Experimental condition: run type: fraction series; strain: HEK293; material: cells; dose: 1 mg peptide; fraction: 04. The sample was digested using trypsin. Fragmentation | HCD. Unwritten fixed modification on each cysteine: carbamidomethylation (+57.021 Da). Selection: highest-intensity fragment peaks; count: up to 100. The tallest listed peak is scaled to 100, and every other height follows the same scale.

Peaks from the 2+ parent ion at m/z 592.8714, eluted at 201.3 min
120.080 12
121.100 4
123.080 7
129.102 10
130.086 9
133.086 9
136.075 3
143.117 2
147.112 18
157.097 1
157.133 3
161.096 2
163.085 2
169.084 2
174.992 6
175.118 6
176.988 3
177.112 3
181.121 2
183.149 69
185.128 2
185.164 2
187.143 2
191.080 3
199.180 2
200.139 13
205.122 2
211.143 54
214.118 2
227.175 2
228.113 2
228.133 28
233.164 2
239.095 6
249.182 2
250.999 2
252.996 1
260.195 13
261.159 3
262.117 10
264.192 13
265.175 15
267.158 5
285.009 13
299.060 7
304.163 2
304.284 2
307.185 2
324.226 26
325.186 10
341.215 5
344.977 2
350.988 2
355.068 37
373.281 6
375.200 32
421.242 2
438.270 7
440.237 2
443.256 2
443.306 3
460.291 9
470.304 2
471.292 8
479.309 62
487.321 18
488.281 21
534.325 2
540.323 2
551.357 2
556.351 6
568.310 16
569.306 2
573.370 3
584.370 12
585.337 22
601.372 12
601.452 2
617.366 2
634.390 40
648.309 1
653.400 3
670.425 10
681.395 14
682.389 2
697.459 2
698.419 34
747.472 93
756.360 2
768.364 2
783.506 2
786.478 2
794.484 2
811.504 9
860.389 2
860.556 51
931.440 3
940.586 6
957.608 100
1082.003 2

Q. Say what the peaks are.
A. 120.080 -> immonium F | 129.102 -> y1-H2O | 130.086 -> y1-NH3 | 147.112 -> y1 | 183.149 -> internal LP-CO | 199.180 -> internal LL-CO | 200.139 -> a2 | 211.143 -> internal LP | 227.175 -> internal LL | 228.133 -> b2 | 233.164 -> internal LF-CO | 260.195 -> y2 | 261.159 -> internal LF | 262.117 -> internal FN | 324.226 -> internal LPL | 325.186 -> b3 | 341.215 -> internal NLI | 373.281 -> y3 | 375.200 -> internal LFN | 438.270 -> b4 | 471.292 -> internal PLLF | 479.309 -> y8++ | 487.321 -> y4 | 488.281 -> internal LLFN | 551.357 -> b5 | 585.337 -> internal PLLFN | 617.366 -> y5-NH3 | 634.390 -> y5 | 670.425 -> a6 | 698.419 -> b6 | 747.472 -> y6 | 860.556 -> y7 | 940.586 -> y8-NH3 | 957.608 -> y8

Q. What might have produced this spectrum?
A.
1. (carb)-ALPLLFNLIK (firm)

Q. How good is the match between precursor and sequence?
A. The error is -3.9 ppm, given a calculated m/z of 592.8737.

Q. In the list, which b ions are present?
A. b2, b3, b4, b5 and b6.